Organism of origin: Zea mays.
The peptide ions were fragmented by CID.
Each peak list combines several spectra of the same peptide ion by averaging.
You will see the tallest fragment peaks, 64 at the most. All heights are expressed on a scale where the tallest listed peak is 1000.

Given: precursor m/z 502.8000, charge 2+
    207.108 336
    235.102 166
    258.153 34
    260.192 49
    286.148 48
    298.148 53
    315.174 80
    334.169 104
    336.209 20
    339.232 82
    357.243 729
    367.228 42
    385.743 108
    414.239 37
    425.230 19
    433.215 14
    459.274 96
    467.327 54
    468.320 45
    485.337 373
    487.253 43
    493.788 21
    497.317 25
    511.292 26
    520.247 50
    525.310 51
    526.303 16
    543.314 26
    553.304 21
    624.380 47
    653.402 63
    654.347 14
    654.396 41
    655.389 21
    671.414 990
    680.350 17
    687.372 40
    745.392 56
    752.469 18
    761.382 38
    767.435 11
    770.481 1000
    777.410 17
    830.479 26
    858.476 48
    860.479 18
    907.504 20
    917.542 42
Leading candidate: SFVWKPLK 0.99
Modified residues: none
Share of listed intensity explained: 88%
Order not shown by the fragments: none
Fragment ions: y2 = 260.19; y3 = 357.24; y4 = 485.34; y5 = 671.41; y5 2+ = 336.21; y6 = 770.48; y6 2+ = 385.74; y7 = 917.54; y7 2+ = 459.27; b2 = 235.10; b3 = 334.17; b4 = 520.25; b6 = 745.39; b7 = 858.48; y3-H2O = 339.23; y4-H2O = 467.33; a2 = 207.11; a7 = 830.48; prec-H2O 2+ = 493.79; internal VW-CO = 258.15; internal VW = 286.15; internal WK = 315.17; internal VWK = 414.24; internal FVW = 433.22; internal VWKP = 511.29; internal WKPL = 525.31